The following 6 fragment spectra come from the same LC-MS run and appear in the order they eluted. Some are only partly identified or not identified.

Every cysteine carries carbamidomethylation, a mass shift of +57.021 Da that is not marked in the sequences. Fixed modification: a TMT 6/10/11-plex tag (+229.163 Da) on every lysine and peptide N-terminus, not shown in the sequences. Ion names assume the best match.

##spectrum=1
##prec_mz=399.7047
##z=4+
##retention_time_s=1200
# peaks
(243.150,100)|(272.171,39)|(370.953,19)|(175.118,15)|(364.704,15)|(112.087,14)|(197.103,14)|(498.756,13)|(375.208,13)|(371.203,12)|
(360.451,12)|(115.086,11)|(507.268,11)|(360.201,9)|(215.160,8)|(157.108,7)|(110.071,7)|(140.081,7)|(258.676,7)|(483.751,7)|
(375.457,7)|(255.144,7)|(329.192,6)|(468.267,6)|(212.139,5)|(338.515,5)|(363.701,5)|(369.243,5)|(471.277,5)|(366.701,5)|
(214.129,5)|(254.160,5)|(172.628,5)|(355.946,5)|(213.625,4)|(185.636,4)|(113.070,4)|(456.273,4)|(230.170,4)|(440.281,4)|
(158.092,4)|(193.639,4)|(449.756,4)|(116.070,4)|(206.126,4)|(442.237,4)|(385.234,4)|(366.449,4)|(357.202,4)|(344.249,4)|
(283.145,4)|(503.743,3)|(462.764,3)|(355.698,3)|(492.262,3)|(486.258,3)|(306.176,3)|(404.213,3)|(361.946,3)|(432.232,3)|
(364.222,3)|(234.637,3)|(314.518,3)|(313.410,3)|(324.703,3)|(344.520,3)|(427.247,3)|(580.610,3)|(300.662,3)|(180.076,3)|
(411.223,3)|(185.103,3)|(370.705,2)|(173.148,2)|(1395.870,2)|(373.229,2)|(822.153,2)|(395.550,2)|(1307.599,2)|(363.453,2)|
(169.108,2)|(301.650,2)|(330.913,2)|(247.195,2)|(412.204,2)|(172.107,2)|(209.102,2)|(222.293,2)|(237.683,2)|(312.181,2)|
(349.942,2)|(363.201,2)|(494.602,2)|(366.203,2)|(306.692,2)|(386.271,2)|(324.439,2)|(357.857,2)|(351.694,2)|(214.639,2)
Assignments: y1 175.118 | y2 272.171 | y3++ 214.639 | y4++ 243.150 | y5++ 300.662 | b1 386.271 | b1++ 193.639 | y1-H2O 157.108 | y1-NH3 158.092 | y2-H2O 254.160 | y2-NH3 255.144 | y3-NH3++ 206.126 | y4-NH3 468.267 | y4-NH3++ 234.637 | b2-NH3 440.281 | b5-H3PO4++ 385.234 | b6-H3PO4++ 449.756 | b7-H3PO4++ 507.268 | b9-NH3 1307.599 | p-H3PO4++++ 375.208 | imm(R-NH3) 112.087 | intact tag 230.170 | p-H3PO4++++ iso1 375.457
First choice: RAS(ph)SREDGRPR, uncertain, 55%; RASS(ph)REDGRPR, uncertain, 45%
Species: Homo sapiens

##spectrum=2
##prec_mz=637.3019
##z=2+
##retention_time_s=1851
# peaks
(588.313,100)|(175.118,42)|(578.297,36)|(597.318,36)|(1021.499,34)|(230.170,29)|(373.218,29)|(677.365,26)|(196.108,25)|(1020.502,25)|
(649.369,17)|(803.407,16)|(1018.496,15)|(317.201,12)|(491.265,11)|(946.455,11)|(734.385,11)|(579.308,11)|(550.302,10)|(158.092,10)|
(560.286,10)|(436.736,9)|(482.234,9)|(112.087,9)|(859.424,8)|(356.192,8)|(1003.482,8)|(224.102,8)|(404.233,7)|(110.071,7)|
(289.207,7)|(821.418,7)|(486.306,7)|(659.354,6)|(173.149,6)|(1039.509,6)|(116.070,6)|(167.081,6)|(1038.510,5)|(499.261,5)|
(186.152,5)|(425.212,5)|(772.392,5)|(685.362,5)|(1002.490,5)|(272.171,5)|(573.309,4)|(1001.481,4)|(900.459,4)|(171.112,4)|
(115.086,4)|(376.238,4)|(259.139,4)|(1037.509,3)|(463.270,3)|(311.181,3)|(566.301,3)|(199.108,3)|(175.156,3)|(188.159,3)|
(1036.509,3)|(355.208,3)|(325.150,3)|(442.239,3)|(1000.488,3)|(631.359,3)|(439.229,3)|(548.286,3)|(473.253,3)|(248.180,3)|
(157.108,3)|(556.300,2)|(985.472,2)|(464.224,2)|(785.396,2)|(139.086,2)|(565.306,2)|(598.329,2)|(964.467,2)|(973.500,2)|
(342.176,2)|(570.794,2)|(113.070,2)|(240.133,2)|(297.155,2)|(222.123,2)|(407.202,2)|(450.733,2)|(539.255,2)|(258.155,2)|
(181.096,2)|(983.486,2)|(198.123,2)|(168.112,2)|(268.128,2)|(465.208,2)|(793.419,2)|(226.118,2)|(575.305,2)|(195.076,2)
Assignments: y1 175.118 | y3 373.218 | b1 317.201 | b2 404.233 | b3 491.265 | b4 578.297 | b5 677.365 | b6 734.385 | y1-H2O 157.108 | y1-NH3 158.092 | y2-H2O 258.155 | y2-NH3 259.139 | y3-H2O 355.208 | y3-NH3 356.192 | y4-H3PO4 442.239 | y5-H3PO4 499.261 | y6-H3PO4 598.329 | y7-H3PO4 685.362 | y8-H3PO4 772.392 | y9-H3PO4 859.424 | b3-H2O 473.253 | b4-H2O 560.286 | b5-H2O 659.354 | b7-H3PO4 803.407 | b8-H3PO4 900.459 | a1 289.207 | a2 376.238 | a3 463.270 | a4 550.302 | a5 649.369 | p-H3PO4++ 588.313 | int(PT-CO) 171.112 | int(PT-H2O) 181.096 | int(PT) 199.108 | imm(R-NH3) 112.087 | intact tag 230.170
First choice: SSSSVGS(ph)PTR, secure, 99%
Elemental formula: C45[13C]4H86N14[15N]O22P
Error: -1.7 ppm
Species: Homo sapiens

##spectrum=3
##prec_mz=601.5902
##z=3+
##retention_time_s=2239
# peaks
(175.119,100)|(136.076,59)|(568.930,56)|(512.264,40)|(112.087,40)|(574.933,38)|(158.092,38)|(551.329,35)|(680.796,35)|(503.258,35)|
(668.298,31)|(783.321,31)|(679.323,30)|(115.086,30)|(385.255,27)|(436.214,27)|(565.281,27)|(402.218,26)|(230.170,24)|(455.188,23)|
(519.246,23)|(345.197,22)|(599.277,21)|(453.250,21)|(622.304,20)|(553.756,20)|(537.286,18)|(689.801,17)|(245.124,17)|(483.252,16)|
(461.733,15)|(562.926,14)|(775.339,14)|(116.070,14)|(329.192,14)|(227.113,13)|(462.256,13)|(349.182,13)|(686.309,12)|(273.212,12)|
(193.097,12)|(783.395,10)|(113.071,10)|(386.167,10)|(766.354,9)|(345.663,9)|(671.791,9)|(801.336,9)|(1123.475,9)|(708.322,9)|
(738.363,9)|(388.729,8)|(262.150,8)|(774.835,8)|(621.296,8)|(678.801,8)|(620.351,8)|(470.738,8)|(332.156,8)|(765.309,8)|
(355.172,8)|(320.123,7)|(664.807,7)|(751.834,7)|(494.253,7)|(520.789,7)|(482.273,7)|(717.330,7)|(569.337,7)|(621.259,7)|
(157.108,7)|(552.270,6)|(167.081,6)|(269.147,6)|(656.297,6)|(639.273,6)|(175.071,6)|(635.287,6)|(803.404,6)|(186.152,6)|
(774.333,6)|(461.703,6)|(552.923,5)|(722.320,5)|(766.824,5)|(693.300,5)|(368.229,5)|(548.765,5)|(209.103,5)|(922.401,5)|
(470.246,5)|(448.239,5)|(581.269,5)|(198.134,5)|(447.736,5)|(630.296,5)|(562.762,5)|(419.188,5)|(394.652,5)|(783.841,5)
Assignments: y1 175.119 | y2 262.150 | y3 349.182 | y4 436.214 | y5 599.277 | b1 345.197 | b2 402.218 | b3 565.281 | b4 622.304 | b5 679.323 | b6 766.354 | b7++ 461.733 | b8++ 519.246 | y1-H2O 157.108 | y1-NH3 158.092 | y2-NH3 245.124 | y3-NH3 332.156 | y4-NH3 419.188 | y5-H2O 581.269 | y6-H3PO4 668.298 | y7-H3PO4 783.321 | y13-H3PO4++ 680.796 | b9-H3PO4++ 553.756 | b10-H3PO4++ 635.287 | b11-H3PO4++ 678.801 | b12-H3PO4++ 722.320 | a3 537.286 | a6 738.363 | p-H3PO4+++ 568.930 | int(SS) 175.071 | imm(R-NH3) 112.087 | imm(Y) 136.076 | intact tag 230.170
First choice: DGYGGSRDS(ph)YSSSR, secure, 98%
Elemental formula: C67[13C]4H109N21[15N]O31P
Error: +0.9 ppm

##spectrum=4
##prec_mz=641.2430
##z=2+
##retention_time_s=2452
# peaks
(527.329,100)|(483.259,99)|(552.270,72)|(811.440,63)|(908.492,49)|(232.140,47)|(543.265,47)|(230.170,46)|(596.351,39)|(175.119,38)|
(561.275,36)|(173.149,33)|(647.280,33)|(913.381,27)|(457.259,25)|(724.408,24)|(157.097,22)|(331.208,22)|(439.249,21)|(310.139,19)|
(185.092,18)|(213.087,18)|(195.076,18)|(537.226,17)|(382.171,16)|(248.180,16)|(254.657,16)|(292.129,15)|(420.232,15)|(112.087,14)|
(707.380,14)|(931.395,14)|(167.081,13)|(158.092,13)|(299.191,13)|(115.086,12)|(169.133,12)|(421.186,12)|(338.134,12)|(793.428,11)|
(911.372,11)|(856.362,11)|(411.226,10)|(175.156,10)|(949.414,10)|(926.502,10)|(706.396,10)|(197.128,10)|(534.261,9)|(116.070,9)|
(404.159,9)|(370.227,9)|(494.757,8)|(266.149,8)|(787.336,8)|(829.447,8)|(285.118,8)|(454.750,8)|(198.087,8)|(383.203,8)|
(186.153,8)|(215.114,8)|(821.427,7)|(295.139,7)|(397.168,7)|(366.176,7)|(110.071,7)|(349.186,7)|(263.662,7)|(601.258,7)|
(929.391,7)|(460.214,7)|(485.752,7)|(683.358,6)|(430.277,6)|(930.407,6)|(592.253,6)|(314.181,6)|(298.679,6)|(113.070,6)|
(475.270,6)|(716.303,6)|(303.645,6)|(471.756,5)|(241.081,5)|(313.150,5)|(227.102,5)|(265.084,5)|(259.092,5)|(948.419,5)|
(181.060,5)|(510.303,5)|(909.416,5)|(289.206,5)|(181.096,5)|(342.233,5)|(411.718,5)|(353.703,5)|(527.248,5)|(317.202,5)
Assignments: y2 265.084 | y3 421.186 | y5 647.280 | b1 397.168 | y3-NH3 404.159 | y6-H3PO4 716.303 | y7-H3PO4 787.336 | b2-H3PO4 370.227 | b3-H3PO4 537.226 | b6-H3PO4++ 460.214 | p-H3PO4++ 592.253 | imm(R-NH3) 112.087 | intact tag 230.170
First choice: S(ph)AS(ph)PERMD, probable, 90%
Elemental formula: C42[13C]4H79N12[15N]O23P2S
Error: +0.2 ppm
Species: Homo sapiens

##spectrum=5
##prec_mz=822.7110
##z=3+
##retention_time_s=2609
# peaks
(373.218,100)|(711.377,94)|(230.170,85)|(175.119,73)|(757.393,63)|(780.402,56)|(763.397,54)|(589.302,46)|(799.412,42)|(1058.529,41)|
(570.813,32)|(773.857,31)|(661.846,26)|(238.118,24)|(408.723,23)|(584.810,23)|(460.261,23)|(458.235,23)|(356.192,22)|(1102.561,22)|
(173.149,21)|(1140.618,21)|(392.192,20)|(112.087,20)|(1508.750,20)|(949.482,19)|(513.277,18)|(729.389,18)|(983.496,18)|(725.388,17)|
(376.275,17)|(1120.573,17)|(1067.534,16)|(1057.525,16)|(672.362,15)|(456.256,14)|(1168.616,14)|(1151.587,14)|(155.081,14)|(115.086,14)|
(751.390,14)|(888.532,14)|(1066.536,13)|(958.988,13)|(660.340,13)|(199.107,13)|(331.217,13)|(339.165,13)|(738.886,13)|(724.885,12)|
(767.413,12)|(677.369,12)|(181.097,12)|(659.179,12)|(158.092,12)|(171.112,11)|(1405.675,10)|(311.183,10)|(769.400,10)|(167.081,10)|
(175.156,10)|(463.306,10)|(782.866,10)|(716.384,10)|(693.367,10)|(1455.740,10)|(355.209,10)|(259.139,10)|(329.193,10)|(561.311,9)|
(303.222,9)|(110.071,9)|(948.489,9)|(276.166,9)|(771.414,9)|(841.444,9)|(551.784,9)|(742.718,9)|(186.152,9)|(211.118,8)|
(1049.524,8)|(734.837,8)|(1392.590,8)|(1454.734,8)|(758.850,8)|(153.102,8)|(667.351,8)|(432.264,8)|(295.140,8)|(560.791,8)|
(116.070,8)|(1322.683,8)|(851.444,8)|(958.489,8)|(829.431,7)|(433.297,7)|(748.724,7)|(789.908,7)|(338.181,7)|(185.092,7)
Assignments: y1 175.119 | y2 276.166 | y3 373.218 | b1 331.217 | b2 460.261 | b3 589.302 | b4 660.340 | b5++ 408.723 | b9 1168.616 | b9++ 584.810 | b11 1322.683 | b11++ 661.846 | b13++ 738.886 | y1-NH3 158.092 | y2-NH3 259.139 | y3-H2O 355.209 | y3-NH3 356.192 | y4-H3PO4 456.256 | y5-H3PO4 513.277 | y7-H3PO4 711.377 | b5-NH3 799.412 | b7-NH3 983.496 | b9-NH3 1151.587 | b14-H3PO4++ 780.402 | a1 303.222 | a2 432.264 | a3 561.311 | a9 1140.618 | imm(R-NH3) 112.087 | intact tag 230.170
First choice: TEEARPSPAPGPGT(ph)PTGT(ph)PTR, secure, 98%
Elemental formula: C95[13C]4H163N28[15N]O40P2
Error: -3.2 ppm
Species: Homo sapiens

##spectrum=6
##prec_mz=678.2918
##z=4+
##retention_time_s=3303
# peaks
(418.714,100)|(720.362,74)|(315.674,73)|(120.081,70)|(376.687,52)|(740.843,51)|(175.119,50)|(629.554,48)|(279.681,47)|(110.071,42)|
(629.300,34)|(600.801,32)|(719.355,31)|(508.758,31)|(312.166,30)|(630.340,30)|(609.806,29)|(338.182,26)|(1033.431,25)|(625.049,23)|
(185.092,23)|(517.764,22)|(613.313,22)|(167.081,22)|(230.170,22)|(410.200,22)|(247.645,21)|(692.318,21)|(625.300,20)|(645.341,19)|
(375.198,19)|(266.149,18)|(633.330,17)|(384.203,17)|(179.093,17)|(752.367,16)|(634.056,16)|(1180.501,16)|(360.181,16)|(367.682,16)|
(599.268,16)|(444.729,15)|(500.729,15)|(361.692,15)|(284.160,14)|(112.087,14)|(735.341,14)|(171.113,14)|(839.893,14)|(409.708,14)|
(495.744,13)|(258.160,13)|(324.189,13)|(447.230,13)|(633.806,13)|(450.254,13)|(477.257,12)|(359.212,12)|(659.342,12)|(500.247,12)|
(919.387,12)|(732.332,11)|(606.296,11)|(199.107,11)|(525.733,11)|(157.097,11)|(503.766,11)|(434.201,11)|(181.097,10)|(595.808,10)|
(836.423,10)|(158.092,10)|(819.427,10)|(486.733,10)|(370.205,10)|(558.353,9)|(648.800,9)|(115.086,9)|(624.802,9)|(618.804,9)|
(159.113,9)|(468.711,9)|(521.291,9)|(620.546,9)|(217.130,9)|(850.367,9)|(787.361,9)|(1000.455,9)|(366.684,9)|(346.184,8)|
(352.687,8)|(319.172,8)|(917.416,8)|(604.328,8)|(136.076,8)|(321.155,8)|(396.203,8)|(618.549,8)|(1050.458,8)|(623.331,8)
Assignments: y1 175.119 | y2 338.182 | y3++ 247.645 | y4 623.331 | y4++ 312.166 | y5 752.367 | y5++ 376.687 | y6++ 434.201 | b1 359.212 | b2++ 258.160 | b3 630.340 | b3++ 315.674 | b4++ 384.203 | y1-NH3 158.092 | y2-NH3 321.155 | y3-NH3 477.257 | y4-NH3 606.296 | y5-NH3 735.341 | y5-H2O++ 367.682 | y6-NH3 850.367 | y7-H3PO4++ 468.711 | y8-H3PO4 1050.458 | y8-H3PO4++ 525.733 | y9-H3PO4++ 599.268 | y10-H3PO4++ 648.800 | y11-H3PO4++ 692.318 | y12-H3PO4++ 740.843 | y14-H3PO4++ 839.893 | b3-NH3 613.313 | b4-H2O++ 375.198 | b5-H3PO4 836.423 | b5-H3PO4++ 418.714 | b7-H3PO4++ 517.764 | b9-H3PO4++ 609.806 | b10-H3PO4++ 659.342 | int(PS-CO) 157.097 | int(PS-H2O) 167.081 | int(PT-CO) 171.113 | int(PT-H2O) 181.097 | int(PS) 185.092 | int(PT) 199.107 | int(PSV-H2O) 266.149 | int(PSV) 284.160 | imm(H) 110.071 | imm(R-NH3) 112.087 | imm(F) 120.081 | imm(Y) 136.076 | intact tag 230.170
First choice: ERDHS(ph)PTPSVFNS(ph)DEERYR, secure, 98%
Elemental formula: C105[13C]4H167N32[15N]O44P2
Error: -1.6 ppm
Species: Homo sapiens

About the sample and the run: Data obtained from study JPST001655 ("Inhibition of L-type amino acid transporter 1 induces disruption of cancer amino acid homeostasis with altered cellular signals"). Origin (species): Homo sapiens. Experimental condition: material: biliary tract cancer cells; strain: KKU-100; time: 15 min; extract: Fe(III)-IMAC phosphopeptide enrichment. The protease used was trypsin. Measurements were performed with Q Exactive as the instrument.